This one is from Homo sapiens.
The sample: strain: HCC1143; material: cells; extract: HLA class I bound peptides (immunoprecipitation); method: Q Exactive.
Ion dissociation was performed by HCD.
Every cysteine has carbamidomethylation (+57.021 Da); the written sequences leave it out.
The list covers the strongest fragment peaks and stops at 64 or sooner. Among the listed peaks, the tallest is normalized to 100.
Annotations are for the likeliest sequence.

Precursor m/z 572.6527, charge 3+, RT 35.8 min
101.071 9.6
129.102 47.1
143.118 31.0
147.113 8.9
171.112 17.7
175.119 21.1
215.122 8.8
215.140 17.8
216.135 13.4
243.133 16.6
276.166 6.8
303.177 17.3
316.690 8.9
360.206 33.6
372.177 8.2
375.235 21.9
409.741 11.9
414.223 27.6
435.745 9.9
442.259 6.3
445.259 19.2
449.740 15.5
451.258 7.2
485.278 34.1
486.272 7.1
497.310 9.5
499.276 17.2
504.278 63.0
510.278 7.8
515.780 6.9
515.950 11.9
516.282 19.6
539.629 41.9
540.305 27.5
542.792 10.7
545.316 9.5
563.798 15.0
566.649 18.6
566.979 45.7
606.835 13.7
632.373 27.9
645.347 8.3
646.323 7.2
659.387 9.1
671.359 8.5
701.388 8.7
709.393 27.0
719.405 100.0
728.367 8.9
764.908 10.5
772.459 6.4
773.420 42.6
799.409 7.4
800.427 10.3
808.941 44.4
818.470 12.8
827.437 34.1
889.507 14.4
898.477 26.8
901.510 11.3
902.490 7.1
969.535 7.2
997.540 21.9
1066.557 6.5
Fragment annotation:
- imm(Q), 101.071
- a2, 143.118
- b2, 171.112
- y1, 175.119
- internal SK, 216.135
- y2, 276.166
- y5²⁺, 316.690
- y6²⁺, 360.206
- y3, 375.235
- y7²⁺, 409.741
- b7²⁺, 414.223
- y8²⁺, 445.259
- b8²⁺, 449.740
- y4-H2O, 486.272
- b9²⁺, 499.276
- y4, 504.278
- y13³⁺, 515.950
- y13³⁺ 13C, 516.282
- y14³⁺, 539.629
- b10²⁺, 542.792
- precursor-H2O³⁺, 566.649
- precursor-NH3³⁺, 566.979
- b11²⁺, 606.835
- y5, 632.373
- y11²⁺, 645.347
- b12²⁺, 671.359
- y6-H2O, 701.388
- y12²⁺, 709.393
- y6, 719.405
- y13-NH3²⁺, 764.908
- y13²⁺, 773.420
- y14-NH3²⁺, 800.427
- y14²⁺, 808.941
- y7, 818.470
- b7, 827.437
- y8, 889.507
- b8, 898.477
- b9, 997.540
- b10-H2O, 1066.557
Match: VAQKREDAVSKEVTR (99%)
Elemental formula: C71H126N24O25
Monoisotopic mass: 1714.9326 Da
Protein's organism: Homo sapiens